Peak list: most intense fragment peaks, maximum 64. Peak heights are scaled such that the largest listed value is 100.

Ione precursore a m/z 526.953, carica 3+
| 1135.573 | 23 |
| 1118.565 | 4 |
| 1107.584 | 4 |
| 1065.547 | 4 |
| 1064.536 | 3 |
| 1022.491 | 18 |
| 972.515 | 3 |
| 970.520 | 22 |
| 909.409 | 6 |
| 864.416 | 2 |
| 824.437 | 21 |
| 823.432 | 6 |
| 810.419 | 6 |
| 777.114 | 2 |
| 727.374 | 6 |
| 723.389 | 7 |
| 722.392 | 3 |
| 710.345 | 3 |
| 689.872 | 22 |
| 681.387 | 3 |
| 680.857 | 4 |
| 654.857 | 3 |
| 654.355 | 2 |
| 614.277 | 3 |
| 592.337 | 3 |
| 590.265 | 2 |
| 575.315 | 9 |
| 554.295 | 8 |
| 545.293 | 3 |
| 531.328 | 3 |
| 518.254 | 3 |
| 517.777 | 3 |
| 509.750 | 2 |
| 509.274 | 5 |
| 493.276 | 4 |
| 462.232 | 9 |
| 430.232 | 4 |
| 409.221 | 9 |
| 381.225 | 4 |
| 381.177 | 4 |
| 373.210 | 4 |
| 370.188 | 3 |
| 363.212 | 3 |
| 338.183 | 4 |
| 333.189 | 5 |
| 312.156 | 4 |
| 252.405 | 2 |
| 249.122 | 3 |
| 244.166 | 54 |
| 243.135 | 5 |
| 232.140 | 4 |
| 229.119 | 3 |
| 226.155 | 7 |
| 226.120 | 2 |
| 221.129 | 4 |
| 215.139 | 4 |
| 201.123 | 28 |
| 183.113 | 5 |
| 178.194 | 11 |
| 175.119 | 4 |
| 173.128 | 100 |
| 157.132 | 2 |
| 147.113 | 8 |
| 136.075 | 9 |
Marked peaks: 147.113 -> y(1) | 173.128 -> a(2) | 183.113 -> b(2)-H2O | 201.123 -> b(2) | 226.155 -> y(2)-H2O | 244.166 -> y(2) | 338.183 -> internal TVH | 373.210 -> b(4) | 409.221 -> internal ATVH | 545.293 -> y(10)-H2O++ | 554.295 -> y(10)++ | 614.277 -> internal PDSSNL | 654.355 -> y(12)++ | 654.857 -> y(12)++ isotope | 680.857 -> y(13)-H2O++ | 689.872 -> y(13)++ | 970.520 -> y(9) | 1107.584 -> y(10)
Match: SLATVHPDSSNLIPK
Confidence: 99%
Modified residues: none
Theoretical neutral mass: 1577.8413 Da
Share of listed intensity explained: 55%
Bond coverage: 7 of 14
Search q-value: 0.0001
Source protein: Sideroflexin-4 (SFXN4, Q6P4A7)
Position in protein: 92-106
Protein's organism: Homo sapiens
Neutral mass: 1577.837 Da
Order not shown by the fragments: S1-L2, P7-I13
Likely co-fragmented peptide: EVTFLEASR (2+), giving 175.119 -> y(1) | 229.119 -> b(2) | 333.189 -> y(3) | 462.232 -> y(4) | 575.315 -> y(5) | 823.432 -> y(7)

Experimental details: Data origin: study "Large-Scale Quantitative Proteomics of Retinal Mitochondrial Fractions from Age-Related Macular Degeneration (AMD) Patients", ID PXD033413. This sample is of Homo sapiens origin. Conditions of this sample: material: retinal pigment epithelium, organelle-enriched fraction; clinical group: early AMD (Minnesota Grading System stage 2). Digestion enzyme: trypsin. Data acquired on Orbitrap Fusion Lumos.